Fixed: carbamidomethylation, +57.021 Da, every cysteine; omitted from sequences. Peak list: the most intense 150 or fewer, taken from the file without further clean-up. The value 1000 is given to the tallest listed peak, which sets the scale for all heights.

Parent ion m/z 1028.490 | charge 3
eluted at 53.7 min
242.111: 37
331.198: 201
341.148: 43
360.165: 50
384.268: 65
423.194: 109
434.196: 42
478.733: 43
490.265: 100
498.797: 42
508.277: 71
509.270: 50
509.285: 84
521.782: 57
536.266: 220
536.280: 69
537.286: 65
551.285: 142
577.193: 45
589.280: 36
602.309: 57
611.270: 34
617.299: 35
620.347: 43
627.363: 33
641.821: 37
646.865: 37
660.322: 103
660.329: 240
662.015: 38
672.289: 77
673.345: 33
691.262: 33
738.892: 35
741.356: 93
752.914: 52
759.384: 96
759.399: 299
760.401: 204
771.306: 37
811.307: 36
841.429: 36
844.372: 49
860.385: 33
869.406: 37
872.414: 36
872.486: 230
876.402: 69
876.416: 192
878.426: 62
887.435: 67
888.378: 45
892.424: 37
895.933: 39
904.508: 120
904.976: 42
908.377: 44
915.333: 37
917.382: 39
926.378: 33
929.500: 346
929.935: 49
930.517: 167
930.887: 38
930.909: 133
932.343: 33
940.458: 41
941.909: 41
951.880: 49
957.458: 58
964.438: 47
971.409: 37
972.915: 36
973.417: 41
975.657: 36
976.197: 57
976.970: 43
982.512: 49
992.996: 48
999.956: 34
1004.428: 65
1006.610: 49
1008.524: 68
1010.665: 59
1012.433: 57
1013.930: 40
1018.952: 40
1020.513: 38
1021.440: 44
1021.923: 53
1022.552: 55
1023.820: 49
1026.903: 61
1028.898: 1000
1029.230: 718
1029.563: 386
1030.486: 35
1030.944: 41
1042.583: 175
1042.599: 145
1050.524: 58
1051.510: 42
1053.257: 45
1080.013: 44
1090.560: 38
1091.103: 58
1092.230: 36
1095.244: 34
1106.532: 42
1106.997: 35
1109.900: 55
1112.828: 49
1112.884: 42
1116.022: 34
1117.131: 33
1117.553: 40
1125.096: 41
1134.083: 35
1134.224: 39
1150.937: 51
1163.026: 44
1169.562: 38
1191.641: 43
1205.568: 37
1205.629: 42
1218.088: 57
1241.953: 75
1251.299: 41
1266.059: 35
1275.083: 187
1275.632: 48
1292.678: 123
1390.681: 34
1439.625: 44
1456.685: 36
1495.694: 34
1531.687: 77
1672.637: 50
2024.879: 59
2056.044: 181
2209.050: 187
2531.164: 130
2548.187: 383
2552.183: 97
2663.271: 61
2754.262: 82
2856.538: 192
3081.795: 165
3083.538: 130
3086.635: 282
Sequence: ASTYLPNEPISNDEMESYLGLVNNTPSK (probable, 90%)
Molecular formula: C133H207N33O49S
Calculated monoisotopic mass: 3082.4441 Da
Cleavages seen: 11 of 27
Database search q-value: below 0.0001
Source protein: StlD/DarB family beta-ketosynthase (D1632_00690, A0A3M7LCP8)
Protein positions: 9-36
Organism: Chryseobacterium nematophagum
Residues whose order the peaks leave open: A1-Y4, P6-E8, P9-E14, M15-E16, S17-Y18, N23-T25, P26-K28
Peak labels: 331.198 [y3], 660.329 [y6], 759.399 [y7], 872.486 [y8], 929.500 [y9], 1042.583 [y10], 1292.678 [y12], 2548.187 [y23], 423.194 [b4], 536.266 [b5], 876.416 [b8], 1531.687 [b14], 2531.164 [y23-17], 242.111 [b3-18], 508.277 [a5], 551.285 [PNEPI internal], 760.401 [y7 isotope]

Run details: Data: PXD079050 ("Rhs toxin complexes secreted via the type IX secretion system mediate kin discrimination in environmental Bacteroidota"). The sample was prepared from Chryseobacterium nematophagum. Recorded for this sample: material: culture supernatant (secreted proteins); time: overnight culture; extract: TCA precipitation. The digest was prepared with trypsin. Instrument: timsTOF HT.